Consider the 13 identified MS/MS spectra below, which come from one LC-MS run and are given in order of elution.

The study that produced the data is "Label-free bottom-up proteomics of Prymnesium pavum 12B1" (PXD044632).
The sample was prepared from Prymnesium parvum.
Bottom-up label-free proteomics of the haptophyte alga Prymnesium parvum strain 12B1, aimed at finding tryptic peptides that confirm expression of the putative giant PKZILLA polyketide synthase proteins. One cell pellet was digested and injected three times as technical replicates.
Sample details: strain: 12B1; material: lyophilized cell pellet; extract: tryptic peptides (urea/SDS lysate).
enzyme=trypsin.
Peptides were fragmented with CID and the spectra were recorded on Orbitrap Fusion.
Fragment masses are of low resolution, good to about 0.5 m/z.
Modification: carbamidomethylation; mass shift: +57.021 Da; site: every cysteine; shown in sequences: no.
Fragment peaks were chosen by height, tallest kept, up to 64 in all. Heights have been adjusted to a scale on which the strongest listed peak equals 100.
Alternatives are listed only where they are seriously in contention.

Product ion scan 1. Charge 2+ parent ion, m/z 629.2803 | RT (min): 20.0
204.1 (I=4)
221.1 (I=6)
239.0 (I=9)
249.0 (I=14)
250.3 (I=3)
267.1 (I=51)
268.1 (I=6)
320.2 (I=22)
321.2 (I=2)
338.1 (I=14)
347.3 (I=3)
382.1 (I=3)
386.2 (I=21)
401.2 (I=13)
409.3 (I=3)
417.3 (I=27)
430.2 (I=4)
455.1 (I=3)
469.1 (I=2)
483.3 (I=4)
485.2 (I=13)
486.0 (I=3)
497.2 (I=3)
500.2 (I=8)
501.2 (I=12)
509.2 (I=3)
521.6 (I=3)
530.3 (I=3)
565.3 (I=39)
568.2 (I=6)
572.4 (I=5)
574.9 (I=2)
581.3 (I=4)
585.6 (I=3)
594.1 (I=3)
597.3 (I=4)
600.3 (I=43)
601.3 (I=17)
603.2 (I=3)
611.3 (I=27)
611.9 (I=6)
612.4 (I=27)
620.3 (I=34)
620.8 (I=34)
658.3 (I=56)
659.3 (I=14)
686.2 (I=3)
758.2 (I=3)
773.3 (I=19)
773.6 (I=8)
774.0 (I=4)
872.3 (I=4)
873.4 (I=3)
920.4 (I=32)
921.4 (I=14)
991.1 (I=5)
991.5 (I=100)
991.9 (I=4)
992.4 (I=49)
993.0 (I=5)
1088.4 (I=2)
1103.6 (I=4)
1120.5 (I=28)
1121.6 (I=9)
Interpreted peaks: 386.2 [y3 +PNR], 500.2 [y4 +N], 658.3 [y6 +GT], 773.3 [y7 +D], 920.4 [y8 +F], 991.5 [y9 +A], 1120.5 [y10 +E], 267.1 [b2 +HE], 338.1 [b3 +A], 485.2 [b4 +F], 600.3 [b5 +D], 758.2 [b7 +GT], 872.3 [b8 +N], 483.3 [y4-NH3], 1103.6 [y10-NH3], 249.0 [b2-H2O], 320.2 [b3-H2O], 239.0 [a2], 620.3 [p-H2O++], 659.3 [y6 isotope], 873.4 [b8 isotope], 921.4 [y8 isotope], 1121.6 [y10 isotope]
Best hit: HEAFDGTNPNR
Est. probability: 0.99
Modified residues: none
Calculated monoisotopic mass: 1256.5534 Da
Taxon: Prymnesium parvum

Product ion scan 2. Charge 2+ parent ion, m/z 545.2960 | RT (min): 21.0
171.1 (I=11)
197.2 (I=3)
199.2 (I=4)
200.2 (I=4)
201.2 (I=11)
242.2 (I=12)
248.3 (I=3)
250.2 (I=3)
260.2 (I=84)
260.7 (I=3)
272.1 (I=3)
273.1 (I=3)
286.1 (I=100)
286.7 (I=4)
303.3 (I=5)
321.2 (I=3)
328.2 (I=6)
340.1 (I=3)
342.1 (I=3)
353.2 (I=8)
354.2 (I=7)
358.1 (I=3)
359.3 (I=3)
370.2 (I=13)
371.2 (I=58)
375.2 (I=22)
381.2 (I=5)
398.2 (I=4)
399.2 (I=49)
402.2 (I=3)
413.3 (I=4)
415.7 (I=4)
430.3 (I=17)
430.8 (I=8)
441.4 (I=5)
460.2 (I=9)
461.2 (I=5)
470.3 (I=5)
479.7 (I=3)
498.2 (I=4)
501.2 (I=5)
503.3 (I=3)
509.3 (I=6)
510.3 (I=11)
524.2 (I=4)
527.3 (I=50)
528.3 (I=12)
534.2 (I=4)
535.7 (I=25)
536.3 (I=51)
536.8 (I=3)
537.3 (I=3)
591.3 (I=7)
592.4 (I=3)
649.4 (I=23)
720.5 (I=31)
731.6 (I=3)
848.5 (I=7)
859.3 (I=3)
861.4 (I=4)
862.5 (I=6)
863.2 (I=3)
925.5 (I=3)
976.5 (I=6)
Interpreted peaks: 303.3 [y3 +GVK], 461.2 [y5 +GT], 649.4 [y7 +TS], 720.5 [y8 +A], 848.5 [y9 +Q], 460.2 [y10++ +A], 976.5 [y11 +G], 171.1 [b2 +IG], 242.2 [b3 +A], 370.2 [b4 +Q], 441.4 [b5 +A], 353.2 [b4-NH3], 524.2 [b6-H2O], 925.5 [b11-H2O], 342.1 [a4], 413.3 [a5], 536.3 [p-H2O++]
Best hit: IGAQATSGTGVK
Est. probability: 0.99
Modified residues: none
Calculated monoisotopic mass: 1088.5826 Da
Taxon: Prymnesium parvum

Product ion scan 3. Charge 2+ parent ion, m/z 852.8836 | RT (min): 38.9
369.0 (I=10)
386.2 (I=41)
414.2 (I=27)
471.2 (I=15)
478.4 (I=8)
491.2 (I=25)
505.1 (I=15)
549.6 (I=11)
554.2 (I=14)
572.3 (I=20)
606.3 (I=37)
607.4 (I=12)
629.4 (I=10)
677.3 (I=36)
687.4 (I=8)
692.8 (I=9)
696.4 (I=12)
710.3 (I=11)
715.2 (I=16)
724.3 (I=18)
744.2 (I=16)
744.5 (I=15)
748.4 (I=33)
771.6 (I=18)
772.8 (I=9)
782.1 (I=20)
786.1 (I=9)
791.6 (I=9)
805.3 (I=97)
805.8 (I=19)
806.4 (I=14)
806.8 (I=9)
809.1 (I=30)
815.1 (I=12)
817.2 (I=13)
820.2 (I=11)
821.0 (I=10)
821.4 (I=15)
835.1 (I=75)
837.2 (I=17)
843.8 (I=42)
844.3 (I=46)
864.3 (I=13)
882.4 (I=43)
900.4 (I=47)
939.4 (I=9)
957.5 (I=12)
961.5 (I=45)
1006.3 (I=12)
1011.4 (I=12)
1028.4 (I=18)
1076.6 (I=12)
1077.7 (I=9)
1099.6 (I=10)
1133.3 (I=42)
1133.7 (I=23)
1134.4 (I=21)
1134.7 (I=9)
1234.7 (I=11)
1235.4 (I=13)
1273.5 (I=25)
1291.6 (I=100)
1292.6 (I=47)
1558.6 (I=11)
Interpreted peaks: 491.2 [y5], 606.3 [y6 +D], 677.3 [y7 +A], 748.4 [y8 +A], 805.3 [y9 +G], 961.5 [y11 +GV], 1076.6 [y12 +D], 1133.3 [y13 +G], 1234.7 [y14 +T], 1291.6 [y15 +G], 724.3 [y17++ +GV], 782.1 [y18++ +D], 414.2 [b5], 471.2 [b6 +G], 572.3 [b7 +T], 629.4 [b8 +G], 744.2 [b9 +D], 900.4 [b11 +GV], 957.5 [b12 +G], 1028.4 [b13 +A], 1099.6 [b14 +A], 1558.6 [b19], 554.2 [b7-H2O], 882.4 [b11-H2O], 939.4 [b12-H2O], 386.2 [a5], 844.3 [p-H2O++], 607.4 [y6 isotope], 1077.7 [y12 isotope], 1292.6 [y15 isotope]
Best hit: AADGVGTGDGVGAADGDATK
Est. probability: 0.99
Modified residues: none
Calculated monoisotopic mass: 1703.7598 Da
Taxon: Prymnesium parvum

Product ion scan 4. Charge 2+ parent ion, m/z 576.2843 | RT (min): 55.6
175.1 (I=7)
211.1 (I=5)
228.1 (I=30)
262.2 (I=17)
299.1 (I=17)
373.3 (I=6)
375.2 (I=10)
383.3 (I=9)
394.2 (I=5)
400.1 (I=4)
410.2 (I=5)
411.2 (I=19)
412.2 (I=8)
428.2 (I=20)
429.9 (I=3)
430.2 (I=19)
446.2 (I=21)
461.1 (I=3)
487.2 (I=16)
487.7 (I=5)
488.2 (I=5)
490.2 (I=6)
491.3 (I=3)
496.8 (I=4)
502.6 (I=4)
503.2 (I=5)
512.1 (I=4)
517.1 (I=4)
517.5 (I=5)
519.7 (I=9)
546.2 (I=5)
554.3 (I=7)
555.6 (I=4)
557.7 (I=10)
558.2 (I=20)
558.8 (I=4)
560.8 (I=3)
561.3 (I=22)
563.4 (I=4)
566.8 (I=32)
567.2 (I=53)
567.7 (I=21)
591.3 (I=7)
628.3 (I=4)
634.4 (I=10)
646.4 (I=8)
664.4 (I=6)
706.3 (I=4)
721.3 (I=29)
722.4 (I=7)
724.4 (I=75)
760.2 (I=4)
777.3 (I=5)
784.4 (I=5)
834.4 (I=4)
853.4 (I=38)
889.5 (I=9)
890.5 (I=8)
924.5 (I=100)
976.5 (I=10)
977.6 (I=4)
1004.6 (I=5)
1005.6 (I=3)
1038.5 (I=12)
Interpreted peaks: 175.1 [y1 +R], 262.2 [y2 +S], 375.2 [y3 +L], 446.2 [y4 +A], 561.3 [y5 +D], 724.4 [y6 +Y], 853.4 [y7 +E], 924.5 [y8 +A], 1038.5 [y9 +N], 519.7 [y9++], 228.1 [b2 +IN], 299.1 [b3 +A], 428.2 [b4 +E], 591.3 [b5 +Y], 777.3 [b7 +DA], 211.1 [b2-NH3], 410.2 [b4-H2O], 411.2 [b4-NH3], 567.2 [p-H2O++]
Best hit: INAEYDALSR
Est. probability: 0.99
Modified residues: none
Calculated monoisotopic mass: 1150.5619 Da
Taxon: Prymnesium parvum

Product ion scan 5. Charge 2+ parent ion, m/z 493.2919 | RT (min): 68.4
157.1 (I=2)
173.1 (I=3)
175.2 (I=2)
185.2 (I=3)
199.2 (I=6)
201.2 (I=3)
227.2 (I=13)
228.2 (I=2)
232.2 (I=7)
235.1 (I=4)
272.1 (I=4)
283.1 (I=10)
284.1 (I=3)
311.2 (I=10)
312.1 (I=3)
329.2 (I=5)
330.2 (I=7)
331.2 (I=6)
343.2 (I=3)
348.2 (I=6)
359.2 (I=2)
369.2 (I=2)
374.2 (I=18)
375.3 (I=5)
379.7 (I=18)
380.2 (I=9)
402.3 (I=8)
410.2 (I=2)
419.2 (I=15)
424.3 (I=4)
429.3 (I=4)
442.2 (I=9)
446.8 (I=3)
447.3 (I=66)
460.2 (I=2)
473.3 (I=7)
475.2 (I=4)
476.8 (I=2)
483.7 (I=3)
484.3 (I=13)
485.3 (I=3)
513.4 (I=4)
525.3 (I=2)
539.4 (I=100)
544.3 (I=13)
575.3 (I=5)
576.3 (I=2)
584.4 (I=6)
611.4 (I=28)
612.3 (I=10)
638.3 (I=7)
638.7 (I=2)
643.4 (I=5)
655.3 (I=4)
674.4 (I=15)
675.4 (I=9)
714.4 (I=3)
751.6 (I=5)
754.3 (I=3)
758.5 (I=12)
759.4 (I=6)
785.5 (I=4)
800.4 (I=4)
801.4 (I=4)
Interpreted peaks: 175.2 [y1 +R], 232.2 [y2 +G], 331.2 [y3 +V], 402.3 [y4 +A], 473.3 [y5 +A], 544.3 [y6 +A], 643.4 [y7 +V], 714.4 [y8 +A], 785.5 [y9 +A], 201.2 [b2 +SL], 272.1 [b3 +A], 343.2 [b4 +A], 442.2 [b5 +V], 513.4 [b6 +A], 584.4 [b7 +A], 655.3 [b8 +A], 157.1 [y1-H2O], 424.3 [b5-H2O], 173.1 [a2], 484.3 [p-H2O++]
Best hit: SLAAVAAAVGR
Est. probability: 0.99
Modified residues: none
Calculated monoisotopic mass: 984.5716 Da
Taxon: Prymnesium parvum

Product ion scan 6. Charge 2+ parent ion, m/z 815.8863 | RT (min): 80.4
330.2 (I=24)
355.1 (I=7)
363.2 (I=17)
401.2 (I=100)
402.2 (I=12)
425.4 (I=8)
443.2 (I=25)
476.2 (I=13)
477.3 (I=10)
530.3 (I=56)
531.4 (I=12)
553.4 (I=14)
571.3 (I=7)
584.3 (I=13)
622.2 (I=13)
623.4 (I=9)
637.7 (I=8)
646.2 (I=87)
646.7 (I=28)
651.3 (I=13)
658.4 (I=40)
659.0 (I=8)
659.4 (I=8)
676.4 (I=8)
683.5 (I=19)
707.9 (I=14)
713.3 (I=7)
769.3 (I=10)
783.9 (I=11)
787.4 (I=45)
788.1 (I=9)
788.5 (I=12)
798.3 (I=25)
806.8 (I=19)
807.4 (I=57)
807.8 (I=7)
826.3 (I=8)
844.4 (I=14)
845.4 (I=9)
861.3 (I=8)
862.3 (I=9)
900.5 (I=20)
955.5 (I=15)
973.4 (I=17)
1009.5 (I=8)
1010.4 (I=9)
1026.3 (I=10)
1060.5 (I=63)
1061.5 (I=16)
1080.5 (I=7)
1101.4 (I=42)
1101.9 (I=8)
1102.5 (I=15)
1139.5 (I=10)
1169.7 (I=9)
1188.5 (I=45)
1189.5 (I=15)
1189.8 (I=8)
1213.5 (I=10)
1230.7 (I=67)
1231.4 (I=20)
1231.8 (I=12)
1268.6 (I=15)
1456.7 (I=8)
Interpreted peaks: 401.2 [y3 +PER], 530.3 [y4 +E], 658.4 [y5 +Q], 787.4 [y6 +E], 900.5 [y7 +I], 1060.5 [y8 +C], 1188.5 [y9 +Q], 651.3 [y10++ +L], 707.9 [y11++ +L], 330.2 [b3 +SEL], 443.2 [b4 +L], 571.3 [b5 +Q], 844.4 [b7 +CI], 973.4 [b8 +E], 1101.4 [b9 +Q], 1230.7 [b10 +E], 1456.7 [b12 +PE], 769.3 [y6-H2O], 425.4 [b4-H2O], 713.3 [b6-H2O], 826.3 [b7-H2O], 955.5 [b8-H2O], 1213.5 [b10-NH3], 806.8 [p-H2O++], 402.2 [y3 isotope], 531.4 [y4 isotope], 845.4 [b7 isotope], 1061.5 [y8 isotope], 1189.5 [y9 isotope]
Best hit: SELLQCIEQEPER
Est. probability: 0.99
Modified residues: only the fixed ones
Calculated monoisotopic mass: 1629.7668 Da
Taxon: Prymnesium parvum

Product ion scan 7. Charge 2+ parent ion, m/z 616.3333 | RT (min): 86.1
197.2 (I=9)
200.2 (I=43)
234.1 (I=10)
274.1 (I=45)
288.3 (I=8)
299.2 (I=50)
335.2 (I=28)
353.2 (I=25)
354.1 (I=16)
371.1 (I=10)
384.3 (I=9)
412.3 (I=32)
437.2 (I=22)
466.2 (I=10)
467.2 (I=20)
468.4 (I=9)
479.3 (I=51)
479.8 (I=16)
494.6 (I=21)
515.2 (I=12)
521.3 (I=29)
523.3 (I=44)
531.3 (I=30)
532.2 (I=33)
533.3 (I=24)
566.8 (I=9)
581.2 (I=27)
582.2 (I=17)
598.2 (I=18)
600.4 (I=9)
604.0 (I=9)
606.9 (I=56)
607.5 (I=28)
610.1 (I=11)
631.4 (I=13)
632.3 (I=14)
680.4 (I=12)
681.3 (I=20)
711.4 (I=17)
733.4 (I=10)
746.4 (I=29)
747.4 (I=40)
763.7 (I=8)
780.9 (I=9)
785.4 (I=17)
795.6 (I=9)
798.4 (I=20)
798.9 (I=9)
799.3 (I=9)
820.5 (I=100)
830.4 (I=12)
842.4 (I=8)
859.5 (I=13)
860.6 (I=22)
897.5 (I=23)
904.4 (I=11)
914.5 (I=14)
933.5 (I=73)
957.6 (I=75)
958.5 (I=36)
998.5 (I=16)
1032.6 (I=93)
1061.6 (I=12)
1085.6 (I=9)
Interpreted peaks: 234.1 [y2 +SK], 335.2 [y3 +T], 521.3 [y4 +W], 820.5 [y7 +GEL], 933.5 [y8 +L], 467.2 [y8++], 1032.6 [y9 +V], 200.2 [b2 +AQ], 299.2 [b3 +V], 412.3 [b4 +L], 598.2 [b6 +GE], 711.4 [b7 +L], 897.5 [b8 +W], 998.5 [b9 +T], 1085.6 [b10 +S], 746.4 [y6-NH3], 384.3 [a4], 606.9 [p-H2O++]
Best hit: AQVLGELWTSK
Est. probability: 0.99
Modified residues: none
Calculated monoisotopic mass: 1230.6608 Da
Taxon: Prymnesium parvum

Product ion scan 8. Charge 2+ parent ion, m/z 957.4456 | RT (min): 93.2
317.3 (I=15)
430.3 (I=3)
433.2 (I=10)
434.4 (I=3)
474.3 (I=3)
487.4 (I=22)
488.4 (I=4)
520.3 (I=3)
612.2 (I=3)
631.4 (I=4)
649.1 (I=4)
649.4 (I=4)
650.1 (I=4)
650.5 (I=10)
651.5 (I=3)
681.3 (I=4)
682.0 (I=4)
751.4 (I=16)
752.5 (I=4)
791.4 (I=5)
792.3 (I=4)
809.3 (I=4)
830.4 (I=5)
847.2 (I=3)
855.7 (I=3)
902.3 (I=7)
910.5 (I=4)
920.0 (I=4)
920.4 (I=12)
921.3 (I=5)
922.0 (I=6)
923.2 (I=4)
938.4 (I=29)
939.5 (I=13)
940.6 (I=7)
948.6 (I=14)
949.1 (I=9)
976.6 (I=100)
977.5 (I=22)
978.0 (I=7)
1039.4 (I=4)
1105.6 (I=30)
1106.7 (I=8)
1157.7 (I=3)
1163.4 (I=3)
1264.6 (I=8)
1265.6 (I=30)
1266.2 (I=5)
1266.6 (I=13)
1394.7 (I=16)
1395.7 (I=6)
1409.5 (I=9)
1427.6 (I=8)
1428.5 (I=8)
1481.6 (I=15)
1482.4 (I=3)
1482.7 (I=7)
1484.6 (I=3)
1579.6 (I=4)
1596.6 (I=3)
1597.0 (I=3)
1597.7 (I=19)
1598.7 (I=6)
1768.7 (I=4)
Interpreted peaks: 317.3 [y3 +GLK], 430.3 [y4 +I], 487.4 [y5 +G], 650.5 [y6 +Y], 751.4 [y7 +T], 976.6 [y9 +PQ], 1105.6 [y10 +E], 1265.6 [y11 +C], 1394.7 [y12 +E], 1481.6 [y13 +S], 1596.6 [y14 +D], 433.2 [b4], 520.3 [b5 +S], 649.4 [b6 +E], 809.3 [b7 +C], 938.4 [b8 +E], 1163.4 [b10 +PQ], 1264.6 [b11 +T], 1427.6 [b12 +Y], 1484.6 [b13 +G], 1597.7 [b14 +I], 631.4 [b6-H2O], 791.4 [b7-H2O], 920.4 [b8-H2O], 1409.5 [b12-H2O], 910.5 [a8], 948.6 [p-H2O++], 488.4 [y5 isotope], 651.5 [y6 isotope], 752.5 [y7 isotope], 921.3 [b8-H2O isotope], 939.5 [b8 isotope], 977.5 [y9 isotope], 1106.7 [y10 isotope], 1395.7 [y12 isotope], 1428.5 [b12 isotope], 1598.7 [b14 isotope]
Best hit: FGLDSECEPQTYGIGLK
Est. probability: 0.99
Modified residues: only the fixed ones
Calculated monoisotopic mass: 1912.8877 Da
Taxon: Prymnesium parvum

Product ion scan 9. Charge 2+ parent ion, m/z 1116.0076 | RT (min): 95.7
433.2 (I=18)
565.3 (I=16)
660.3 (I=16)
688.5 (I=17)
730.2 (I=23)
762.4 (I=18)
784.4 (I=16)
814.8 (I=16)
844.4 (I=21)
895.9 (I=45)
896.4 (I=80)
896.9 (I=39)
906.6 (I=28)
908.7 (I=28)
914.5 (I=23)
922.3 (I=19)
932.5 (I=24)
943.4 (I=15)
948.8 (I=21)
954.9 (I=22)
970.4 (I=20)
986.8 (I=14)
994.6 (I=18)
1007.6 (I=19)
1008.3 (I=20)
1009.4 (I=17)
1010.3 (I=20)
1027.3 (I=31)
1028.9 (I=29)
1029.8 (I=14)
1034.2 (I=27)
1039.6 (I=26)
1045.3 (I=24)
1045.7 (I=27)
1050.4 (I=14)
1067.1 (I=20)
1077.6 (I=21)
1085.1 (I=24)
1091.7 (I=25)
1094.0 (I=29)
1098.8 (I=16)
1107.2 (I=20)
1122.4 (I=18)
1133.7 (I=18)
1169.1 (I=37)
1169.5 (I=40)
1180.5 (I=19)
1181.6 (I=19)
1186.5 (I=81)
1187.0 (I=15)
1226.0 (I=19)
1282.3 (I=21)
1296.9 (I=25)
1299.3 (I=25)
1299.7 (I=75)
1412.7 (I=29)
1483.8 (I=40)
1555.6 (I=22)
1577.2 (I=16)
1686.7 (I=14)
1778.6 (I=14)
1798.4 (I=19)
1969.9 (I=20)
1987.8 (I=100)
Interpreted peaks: 762.4 [y8], 1186.5 [y11 +CYT], 1299.7 [y12 +I], 1412.7 [y13 +L], 1483.8 [y14 +A], 932.5 [b9], 1045.7 [b10 +I], 1987.8 [b19], 1169.5 [y11-NH3], 730.2 [b7-H2O], 1969.9 [b19-H2O], 1107.2 [p-H2O++]
Best hit: SPGYDDIALICYTSGTTGDPK
Est. probability: 0.90
Modified residues: only the fixed ones
Calculated monoisotopic mass: 2230.0100 Da
Taxon: Prymnesium parvum

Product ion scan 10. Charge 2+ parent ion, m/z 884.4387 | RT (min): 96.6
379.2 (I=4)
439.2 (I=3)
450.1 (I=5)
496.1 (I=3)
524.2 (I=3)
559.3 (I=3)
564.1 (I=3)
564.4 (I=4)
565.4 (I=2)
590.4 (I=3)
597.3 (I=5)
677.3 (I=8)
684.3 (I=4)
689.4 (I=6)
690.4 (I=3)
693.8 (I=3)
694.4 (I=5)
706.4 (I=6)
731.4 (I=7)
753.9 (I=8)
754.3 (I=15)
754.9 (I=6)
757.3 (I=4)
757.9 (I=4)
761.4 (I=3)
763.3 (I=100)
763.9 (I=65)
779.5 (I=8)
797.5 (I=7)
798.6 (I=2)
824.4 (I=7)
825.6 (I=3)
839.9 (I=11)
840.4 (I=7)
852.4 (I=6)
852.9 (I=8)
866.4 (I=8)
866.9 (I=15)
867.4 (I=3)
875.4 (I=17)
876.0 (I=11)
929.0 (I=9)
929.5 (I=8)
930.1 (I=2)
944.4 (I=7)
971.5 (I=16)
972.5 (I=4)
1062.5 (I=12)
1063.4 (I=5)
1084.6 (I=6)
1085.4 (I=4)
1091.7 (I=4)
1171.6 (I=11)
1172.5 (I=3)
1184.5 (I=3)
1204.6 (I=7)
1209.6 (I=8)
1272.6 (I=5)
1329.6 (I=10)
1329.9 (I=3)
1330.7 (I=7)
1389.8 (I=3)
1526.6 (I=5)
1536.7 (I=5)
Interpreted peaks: 379.2 [y3 +M[Oxidation]GR], 450.1 [y4 +A], 564.4 [y5 +N], 677.3 [y6 +L], 824.4 [y7 +M[Oxidation]], 971.5 [y8 +F], 1084.6 [y9 +L], 1171.6 [y10 +S], 1272.6 [y11 +T], 1329.6 [y12 +G], 763.3 [y14++ +PV], 439.2 [b4], 597.3 [b6 +GT], 684.3 [b7 +S], 797.5 [b8 +L], 944.4 [b9 +F], 1091.7 [b10 +M[Oxidation]], 1204.6 [b11 +L], 1389.8 [b13 +NA], 1536.7 [b14 +M[Oxidation]], 754.3 [y14-H2O++], 779.5 [b8-H2O], 875.4 [p-H2O++], 798.6 [b8 isotope], 825.6 [y7 isotope], 972.5 [y8 isotope], 1085.4 [y9 isotope], 1172.5 [y10 isotope]
Best hit: LEPVGTSLFM[Oxidation]LNAM[Oxidation]GR
Est. probability: 0.99
Modified residues: oxidation on M10 and oxidation on M14
Calculated monoisotopic mass: 1766.8695 Da
Taxon: Prymnesium parvum

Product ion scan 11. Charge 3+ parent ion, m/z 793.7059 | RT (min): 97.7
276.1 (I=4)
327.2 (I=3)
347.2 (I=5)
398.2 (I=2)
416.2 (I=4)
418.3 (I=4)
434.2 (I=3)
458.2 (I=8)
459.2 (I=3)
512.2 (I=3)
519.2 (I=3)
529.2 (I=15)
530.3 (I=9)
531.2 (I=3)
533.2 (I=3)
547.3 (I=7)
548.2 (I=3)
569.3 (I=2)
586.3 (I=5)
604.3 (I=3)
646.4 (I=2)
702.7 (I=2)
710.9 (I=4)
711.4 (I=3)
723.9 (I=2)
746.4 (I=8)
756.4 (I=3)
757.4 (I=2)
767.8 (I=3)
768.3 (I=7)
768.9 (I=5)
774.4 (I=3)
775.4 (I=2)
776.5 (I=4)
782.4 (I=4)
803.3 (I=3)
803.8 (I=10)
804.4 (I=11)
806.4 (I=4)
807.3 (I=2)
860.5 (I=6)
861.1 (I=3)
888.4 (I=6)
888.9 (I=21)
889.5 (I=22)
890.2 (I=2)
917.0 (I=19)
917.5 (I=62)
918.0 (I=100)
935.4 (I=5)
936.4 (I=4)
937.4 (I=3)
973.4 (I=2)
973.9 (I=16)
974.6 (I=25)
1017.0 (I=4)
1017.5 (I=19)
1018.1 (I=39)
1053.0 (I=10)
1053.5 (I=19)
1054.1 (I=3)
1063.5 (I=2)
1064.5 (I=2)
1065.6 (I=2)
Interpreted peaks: 418.3 [y4], 533.2 [y5 +D], 646.4 [y6 +L], 806.4 [y7 +C], 935.4 [y8 +E], 1063.5 [y9 +Q], 803.8 [y14++], 917.0 [y17++ +GGI], 973.9 [y18++ +I], 1017.0 [y19++ +S], 1053.0 [y20++ +A], 276.1 [b3 +SGM], 347.2 [b4 +A], 434.2 [b5 +S], 547.3 [b6 +I], 604.3 [b7 +G], 774.4 [b9 +GI], 416.2 [b5-H2O], 586.3 [b7-H2O], 756.4 [b9-H2O], 529.2 [b6-H2O or b12-H2O++], 548.2 [b6 isotope], 807.3 [y7 isotope]
Best hit: SGMASIGGIADDKLQECLDEAAK
Est. probability: 0.99
Modified residues: only the fixed ones
Calculated monoisotopic mass: 2378.1094 Da
Taxon: Prymnesium parvum

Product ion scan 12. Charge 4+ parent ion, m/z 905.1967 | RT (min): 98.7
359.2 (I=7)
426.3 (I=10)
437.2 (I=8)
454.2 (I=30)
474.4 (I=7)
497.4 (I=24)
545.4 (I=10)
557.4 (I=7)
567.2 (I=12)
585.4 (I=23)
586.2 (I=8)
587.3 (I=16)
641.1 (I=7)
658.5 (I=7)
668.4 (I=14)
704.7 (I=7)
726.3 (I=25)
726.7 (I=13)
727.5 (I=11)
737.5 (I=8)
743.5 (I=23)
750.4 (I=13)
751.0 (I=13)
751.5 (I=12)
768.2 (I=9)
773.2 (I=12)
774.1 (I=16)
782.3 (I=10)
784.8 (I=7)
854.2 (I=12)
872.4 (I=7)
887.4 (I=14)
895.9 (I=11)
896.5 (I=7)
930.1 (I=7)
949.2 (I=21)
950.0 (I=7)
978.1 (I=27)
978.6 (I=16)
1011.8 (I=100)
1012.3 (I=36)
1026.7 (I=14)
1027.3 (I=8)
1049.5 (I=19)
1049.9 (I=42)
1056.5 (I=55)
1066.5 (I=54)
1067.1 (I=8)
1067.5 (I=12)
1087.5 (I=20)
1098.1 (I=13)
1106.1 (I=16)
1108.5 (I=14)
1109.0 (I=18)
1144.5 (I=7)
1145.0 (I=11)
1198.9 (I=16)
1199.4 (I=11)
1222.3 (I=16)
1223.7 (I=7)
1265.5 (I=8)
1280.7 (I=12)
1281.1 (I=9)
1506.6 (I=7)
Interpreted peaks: 1106.1 [y20++], 1198.9 [y22++ +GE], 1280.7 [y23++ +Y], 854.2 [y23+++], 949.2 [y26+++ +GDI], 1011.8 [y28+++ +TS], 1049.9 [y29+++ +I], 1087.5 [y30+++ +L], 359.2 [b4], 585.4 [b6 +LI], 454.2 [b5-H2O], 567.2 [b6-H2O], 668.4 [b7-H2O], 557.4 [a6], 658.5 [a7], 773.2 [y14++ or b8], 1056.5 [y19++ or b30+++], 1145.0 [b22++ or y32+++], 586.2 [b6 isotope]
Best hit: SVGDLITSGDIYGEVPENNIITHQIM[Oxidation]AKPGTM[Oxidation]GK
Est. probability: 0.85
Modified residues: oxidation on M26 and oxidation on M32
Calculated monoisotopic mass: 3616.7753 Da
Taxon: Prymnesium parvum

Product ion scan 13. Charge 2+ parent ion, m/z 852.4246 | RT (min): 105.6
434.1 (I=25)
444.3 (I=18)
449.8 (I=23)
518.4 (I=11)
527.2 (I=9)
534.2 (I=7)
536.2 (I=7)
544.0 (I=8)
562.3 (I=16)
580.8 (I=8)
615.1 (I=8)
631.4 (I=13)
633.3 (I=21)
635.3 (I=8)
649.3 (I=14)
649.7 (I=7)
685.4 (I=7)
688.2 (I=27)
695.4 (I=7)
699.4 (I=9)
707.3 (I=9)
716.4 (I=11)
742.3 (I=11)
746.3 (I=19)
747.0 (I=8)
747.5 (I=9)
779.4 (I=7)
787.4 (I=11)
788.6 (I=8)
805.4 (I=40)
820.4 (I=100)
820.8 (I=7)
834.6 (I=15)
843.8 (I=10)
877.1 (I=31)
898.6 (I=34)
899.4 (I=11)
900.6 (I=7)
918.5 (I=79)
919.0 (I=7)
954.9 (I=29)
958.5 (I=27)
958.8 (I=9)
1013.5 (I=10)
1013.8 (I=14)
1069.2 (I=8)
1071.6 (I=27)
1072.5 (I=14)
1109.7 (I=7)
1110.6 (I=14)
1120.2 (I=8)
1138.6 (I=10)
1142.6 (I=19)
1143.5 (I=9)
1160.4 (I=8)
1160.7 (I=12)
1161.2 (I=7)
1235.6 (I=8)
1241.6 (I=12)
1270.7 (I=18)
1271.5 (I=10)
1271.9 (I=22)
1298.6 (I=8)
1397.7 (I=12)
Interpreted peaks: 434.1 [y5], 562.3 [y7 +GA], 633.3 [y8 +A], 746.3 [y9 +I], 716.4 [b6], 958.5 [b8 +EI], 1071.6 [b9 +I], 1142.6 [b10 +A], 1270.7 [b12 +GA], 699.4 [b6-NH3], 444.3 [a4], 1072.5 [b9 isotope], 1143.5 [b10 isotope], 1271.5 [b12 isotope]
Best hit: ITQELMEIIAGADATGA
Est. probability: 0.90
Modified residues: none
Calculated monoisotopic mass: 1702.8448 Da
Taxon: Prymnesium parvum